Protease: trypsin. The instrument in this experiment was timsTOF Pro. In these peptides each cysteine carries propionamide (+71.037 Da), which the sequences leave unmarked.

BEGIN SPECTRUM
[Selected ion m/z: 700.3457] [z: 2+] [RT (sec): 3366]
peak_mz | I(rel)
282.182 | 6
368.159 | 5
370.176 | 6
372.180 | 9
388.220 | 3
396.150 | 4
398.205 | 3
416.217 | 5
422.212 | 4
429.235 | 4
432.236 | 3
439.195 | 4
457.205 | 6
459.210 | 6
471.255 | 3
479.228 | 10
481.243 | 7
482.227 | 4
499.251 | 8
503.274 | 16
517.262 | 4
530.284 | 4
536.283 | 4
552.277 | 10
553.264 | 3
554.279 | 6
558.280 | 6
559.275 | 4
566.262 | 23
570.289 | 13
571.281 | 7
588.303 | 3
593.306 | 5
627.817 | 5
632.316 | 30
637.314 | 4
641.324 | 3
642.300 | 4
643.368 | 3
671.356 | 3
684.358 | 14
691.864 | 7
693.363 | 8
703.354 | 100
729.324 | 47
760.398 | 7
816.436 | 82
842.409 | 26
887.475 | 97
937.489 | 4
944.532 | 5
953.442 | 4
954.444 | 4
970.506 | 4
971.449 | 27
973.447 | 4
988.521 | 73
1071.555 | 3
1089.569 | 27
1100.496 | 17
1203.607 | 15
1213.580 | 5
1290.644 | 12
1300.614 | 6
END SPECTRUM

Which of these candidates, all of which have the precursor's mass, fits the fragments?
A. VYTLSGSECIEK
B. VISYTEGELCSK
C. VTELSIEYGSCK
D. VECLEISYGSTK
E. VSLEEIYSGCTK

Answer: E
Per candidate, the matched b and y ions number 1 for A, 2 for B, 4 for C, 2 for D and 11 for E.

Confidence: secure
Assigned peaks:
  282.18 b3-H2O
  372.18 internal LEE
  422.21 y3
  429.24 b4
  459.21 internal SLEE
  479.23 y4
  530.28 a5
  558.28 b5
  566.26 y5
  642.30 y11-NH3++
  729.32 y6
  842.41 y7
  953.44 y8-H2O
  954.44 y8-H2O 13C
  971.45 y8
  1100.50 y9
  1213.58 y10
  1300.61 y11